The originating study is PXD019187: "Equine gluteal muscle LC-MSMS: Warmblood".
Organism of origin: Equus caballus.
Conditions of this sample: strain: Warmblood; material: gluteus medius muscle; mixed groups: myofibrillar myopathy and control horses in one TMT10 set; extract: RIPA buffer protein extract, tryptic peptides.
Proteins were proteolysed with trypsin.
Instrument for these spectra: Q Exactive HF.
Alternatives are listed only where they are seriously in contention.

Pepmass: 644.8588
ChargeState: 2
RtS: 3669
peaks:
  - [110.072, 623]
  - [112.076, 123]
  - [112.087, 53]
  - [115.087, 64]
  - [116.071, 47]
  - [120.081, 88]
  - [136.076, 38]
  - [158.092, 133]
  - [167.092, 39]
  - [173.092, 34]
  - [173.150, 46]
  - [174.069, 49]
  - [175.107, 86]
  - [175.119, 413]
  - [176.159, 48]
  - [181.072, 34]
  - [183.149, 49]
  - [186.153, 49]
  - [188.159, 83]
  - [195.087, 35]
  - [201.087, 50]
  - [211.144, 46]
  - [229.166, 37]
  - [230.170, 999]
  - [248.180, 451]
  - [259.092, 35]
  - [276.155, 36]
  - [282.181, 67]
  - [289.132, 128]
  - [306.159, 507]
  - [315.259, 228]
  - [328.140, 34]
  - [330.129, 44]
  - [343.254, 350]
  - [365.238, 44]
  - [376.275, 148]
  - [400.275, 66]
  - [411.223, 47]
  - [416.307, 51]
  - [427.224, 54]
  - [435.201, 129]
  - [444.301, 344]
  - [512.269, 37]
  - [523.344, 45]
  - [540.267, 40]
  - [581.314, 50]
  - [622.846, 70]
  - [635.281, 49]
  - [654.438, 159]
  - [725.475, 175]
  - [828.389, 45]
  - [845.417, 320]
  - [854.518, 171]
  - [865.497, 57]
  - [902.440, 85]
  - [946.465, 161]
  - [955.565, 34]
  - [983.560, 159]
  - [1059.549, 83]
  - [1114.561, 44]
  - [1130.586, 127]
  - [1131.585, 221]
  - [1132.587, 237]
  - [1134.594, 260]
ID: [TMT6plex]-LTPLAEEMR
Confidence in the match: 99%
Modifications: a TMT 6/10/11-plex tag on the N-terminus; Monoisotopic mass: 1287.7060 Da; Intensity explained: 59%; Protein: Apolipoprotein A-I (APOA1, A0A9L0RR06); Location: 149-157; Observed mass: 1287.703 Da; Order not shown by the fragments: P3-L4
Identified fragments: immonium R-NH3 at 112.09, y1-NH3 at 158.09, internal-AE-CO at 173.09, y1 at 175.12, internal-PL-CO at 183.15, internal-AE at 201.09, internal-PL at 211.14, intact tag at 230.17, internal-EE at 259.09, internal-PLA at 282.18, y2-NH3 at 289.13, y2 at 306.16, a1 at 315.26, internal-AEE at 330.13, b1 at 343.25, internal-PLAE at 411.22, a2 at 416.31, y3 at 435.20, b2 at 444.30, b3-H2O at 523.34, internal-PLAEE at 540.27, y5 at 635.28, b4 at 654.44, b5 at 725.48, y7-NH3 at 828.39, y7 at 845.42, b6 at 854.52, y8 at 946.47, a7 at 955.57, b7 at 983.56